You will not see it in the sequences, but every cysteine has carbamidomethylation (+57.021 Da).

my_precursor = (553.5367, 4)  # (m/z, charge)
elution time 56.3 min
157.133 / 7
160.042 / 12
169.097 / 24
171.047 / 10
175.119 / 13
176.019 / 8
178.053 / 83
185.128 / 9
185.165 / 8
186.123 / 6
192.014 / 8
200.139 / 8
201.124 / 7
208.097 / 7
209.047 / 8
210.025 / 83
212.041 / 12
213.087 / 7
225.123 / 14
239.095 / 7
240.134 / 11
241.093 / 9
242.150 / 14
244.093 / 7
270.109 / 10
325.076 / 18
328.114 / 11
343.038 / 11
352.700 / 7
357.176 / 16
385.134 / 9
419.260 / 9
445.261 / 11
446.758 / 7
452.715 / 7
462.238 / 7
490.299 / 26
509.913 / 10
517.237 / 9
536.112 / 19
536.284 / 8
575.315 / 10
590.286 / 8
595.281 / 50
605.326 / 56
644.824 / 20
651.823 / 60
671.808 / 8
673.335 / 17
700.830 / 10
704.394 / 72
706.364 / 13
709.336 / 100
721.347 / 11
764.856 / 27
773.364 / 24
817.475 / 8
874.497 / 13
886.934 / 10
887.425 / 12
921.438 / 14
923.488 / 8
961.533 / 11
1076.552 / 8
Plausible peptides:
  APAAKPATSAGPDDSGIVDASGKK, 0.99
PTMs: none | Formula: C93H155N27O35 | Calculated monoisotopic mass: 2210.1179 Da | Precursor mass error: -0.1 ppm | Intensity explained: 30% | Bond coverage: 13 of 23 | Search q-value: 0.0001 | Protein: STING ER exit protein (Steep1, Q9V412) | Location: 143-166 | Neutral mass: 2210.118 Da | Stretches of unproven order: A1-P2, A4-K5, P6-A10, P12-D13, S21-K24
Ion assignments: y7 = 704.394, y6 = 605.326, y5 = 490.299, b2 = 169.097, y13^2 = 644.824, y14^2 = 673.335, internal PATS = 357.176, y9 = 874.497, y10 = 961.533, internal PDD = 328.114, b3 = 240.134, internal GPD = 270.109, y19^2 = 886.934, y4 = 419.260, internal GPDD = 385.134, y8 = 817.475, y11 = 1076.552, b11 = 923.488, y7^2 = 352.700

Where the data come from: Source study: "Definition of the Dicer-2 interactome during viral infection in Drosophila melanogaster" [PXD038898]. Taxon: Drosophila melanogaster. Digestion protease: trypsin. Spectrometer: Q Exactive.